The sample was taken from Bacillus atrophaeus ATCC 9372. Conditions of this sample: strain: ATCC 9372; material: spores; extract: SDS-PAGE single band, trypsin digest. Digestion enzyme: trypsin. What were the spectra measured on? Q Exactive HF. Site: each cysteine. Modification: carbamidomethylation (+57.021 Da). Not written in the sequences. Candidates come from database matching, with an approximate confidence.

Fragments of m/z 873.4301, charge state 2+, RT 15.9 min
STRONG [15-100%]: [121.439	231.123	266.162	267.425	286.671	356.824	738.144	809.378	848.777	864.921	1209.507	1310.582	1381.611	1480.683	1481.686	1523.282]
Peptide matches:
* KHVATNQQGGQMQYR: 0.90
Modifications: none
Molecular formula: C72H116N26O23S
Precursor error: +1.7 ppm
Explained intensity: 59%
Cleavages seen: 4 of 14
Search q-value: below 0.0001
Protein match: Catalase (BATR1942_17275, A0ABM5M2Q5)
Location: 393-407
Protein's organism: Bacillus atrophaeus
Observed mass: 1744.846 Da
Order not shown by the fragments: T5-R15
Peaks accounted for:
y11	1310.582
y12	1381.611
y13	1480.683
y14++	809.378
b2	266.162
precursor-NH3++	864.921
y13 iso1	1481.686